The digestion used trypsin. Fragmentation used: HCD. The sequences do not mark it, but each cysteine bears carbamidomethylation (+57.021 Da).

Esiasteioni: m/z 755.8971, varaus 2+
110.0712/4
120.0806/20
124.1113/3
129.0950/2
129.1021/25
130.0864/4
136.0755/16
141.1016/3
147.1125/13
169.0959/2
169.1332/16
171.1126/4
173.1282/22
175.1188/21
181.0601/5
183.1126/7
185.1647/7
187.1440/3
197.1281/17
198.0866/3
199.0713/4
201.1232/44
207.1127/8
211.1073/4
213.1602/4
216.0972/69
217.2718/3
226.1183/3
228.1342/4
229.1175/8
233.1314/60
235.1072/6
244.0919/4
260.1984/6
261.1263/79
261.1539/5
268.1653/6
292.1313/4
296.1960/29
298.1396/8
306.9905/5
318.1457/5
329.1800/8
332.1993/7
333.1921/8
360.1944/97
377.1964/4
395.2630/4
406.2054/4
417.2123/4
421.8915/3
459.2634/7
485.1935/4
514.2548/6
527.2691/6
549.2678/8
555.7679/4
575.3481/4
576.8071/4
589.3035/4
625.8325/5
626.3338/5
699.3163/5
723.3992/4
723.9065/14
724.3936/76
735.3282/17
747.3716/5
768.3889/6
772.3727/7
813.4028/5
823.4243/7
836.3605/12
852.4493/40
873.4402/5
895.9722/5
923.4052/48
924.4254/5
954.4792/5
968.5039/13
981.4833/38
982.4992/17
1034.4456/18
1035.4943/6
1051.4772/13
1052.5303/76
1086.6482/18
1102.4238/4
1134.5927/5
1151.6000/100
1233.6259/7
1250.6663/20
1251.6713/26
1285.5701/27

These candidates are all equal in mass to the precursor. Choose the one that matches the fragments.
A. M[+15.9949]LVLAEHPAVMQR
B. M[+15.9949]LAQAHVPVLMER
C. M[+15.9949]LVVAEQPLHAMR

Choice C (M[+15.9949]LVVAEQPLHAMR). Series b and y, matched ions: 6 for A, 4 for B and 14 for C.

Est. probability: 99%
Identified fragments: 110.0712: immonium H; 171.1126: int VA; 175.1188: y1; 185.1647: int LV-CO; 197.1281: b2-CH4SO; 213.1602: int LV; 226.1183: int QP; 233.1314: a2; 261.1263: b2; 296.1960: b3-CH4SO; 332.1993: a3; 360.1944: b3; 377.1964: y3; 395.2630: b4-CH4SO; 459.2634: b4; 514.2548: y4; 625.8325: y11++; 626.3338: y11++ isotope; 723.3992: b7-CH4SO; 724.3936: y6; 852.4493: y7; 981.4833: y8; 1035.4943: y9-NH3; 1052.5303: y9; 1134.5927: b10; 1151.6000: y10; 1250.6663: y11; 1251.6713: y11 isotope